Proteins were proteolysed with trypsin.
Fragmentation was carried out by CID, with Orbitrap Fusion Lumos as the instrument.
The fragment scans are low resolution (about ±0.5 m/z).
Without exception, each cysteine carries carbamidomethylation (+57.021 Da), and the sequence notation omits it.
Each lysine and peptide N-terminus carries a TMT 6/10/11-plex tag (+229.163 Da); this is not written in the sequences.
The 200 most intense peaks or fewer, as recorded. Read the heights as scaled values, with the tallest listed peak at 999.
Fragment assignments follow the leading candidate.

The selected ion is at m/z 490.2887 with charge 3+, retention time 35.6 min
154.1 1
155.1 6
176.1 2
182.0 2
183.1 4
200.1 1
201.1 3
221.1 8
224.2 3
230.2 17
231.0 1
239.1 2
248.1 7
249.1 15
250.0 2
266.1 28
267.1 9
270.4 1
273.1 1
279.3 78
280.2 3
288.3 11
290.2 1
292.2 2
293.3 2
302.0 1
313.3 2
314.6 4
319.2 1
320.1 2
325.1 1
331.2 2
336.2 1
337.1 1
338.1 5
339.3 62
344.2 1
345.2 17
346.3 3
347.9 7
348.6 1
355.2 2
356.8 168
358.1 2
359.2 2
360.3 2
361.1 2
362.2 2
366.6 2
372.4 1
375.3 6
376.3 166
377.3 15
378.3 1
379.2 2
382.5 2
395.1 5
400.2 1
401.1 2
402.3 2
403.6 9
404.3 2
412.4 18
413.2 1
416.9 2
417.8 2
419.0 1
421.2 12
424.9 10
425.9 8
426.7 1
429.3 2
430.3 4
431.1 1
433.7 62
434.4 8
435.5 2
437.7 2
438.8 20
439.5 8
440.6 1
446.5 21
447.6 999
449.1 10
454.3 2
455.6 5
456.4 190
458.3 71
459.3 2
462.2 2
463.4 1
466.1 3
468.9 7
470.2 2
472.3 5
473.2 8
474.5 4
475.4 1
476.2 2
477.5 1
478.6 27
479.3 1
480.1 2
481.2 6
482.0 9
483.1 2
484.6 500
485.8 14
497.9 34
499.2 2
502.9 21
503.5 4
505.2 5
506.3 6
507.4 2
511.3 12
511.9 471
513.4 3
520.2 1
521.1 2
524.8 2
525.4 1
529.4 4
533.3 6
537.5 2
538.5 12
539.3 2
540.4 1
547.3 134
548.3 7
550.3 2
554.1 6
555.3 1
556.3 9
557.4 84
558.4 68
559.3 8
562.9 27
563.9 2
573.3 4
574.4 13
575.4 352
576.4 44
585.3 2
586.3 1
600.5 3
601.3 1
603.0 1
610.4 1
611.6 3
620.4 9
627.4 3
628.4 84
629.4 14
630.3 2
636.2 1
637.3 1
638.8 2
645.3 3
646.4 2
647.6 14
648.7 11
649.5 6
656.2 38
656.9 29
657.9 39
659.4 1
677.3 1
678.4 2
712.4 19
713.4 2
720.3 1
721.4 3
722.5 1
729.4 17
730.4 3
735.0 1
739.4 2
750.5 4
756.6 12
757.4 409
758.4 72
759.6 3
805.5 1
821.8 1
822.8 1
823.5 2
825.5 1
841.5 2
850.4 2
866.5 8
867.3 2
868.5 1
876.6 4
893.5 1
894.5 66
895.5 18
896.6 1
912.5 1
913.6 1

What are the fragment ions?
447.6	b6++
484.6	precursor-H2O+++
511.9	b7++
757.4	b5
575.4	y3
356.8	y4++
376.3	y1
547.3	b8++
557.4	b3
628.4	b4
758.4	b5 isotope
458.3	b2
894.5	b6
576.4	y3 isotope
562.9	y8++
502.9	b7-H2O++
895.5	b6 isotope
377.3	y1 isotope
629.4	b4 isotope
459.3	b2 isotope

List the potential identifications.
DLVAEHQAK - very high, 99%

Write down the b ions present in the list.
b2, b3, b4, b5, b6, b7 and b8.

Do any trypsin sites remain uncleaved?
Zero missed sites.

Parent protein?
Pseudouridylate synthase RPUSD2 (RPUSD2, Q8IZ73), residues 414 to 422.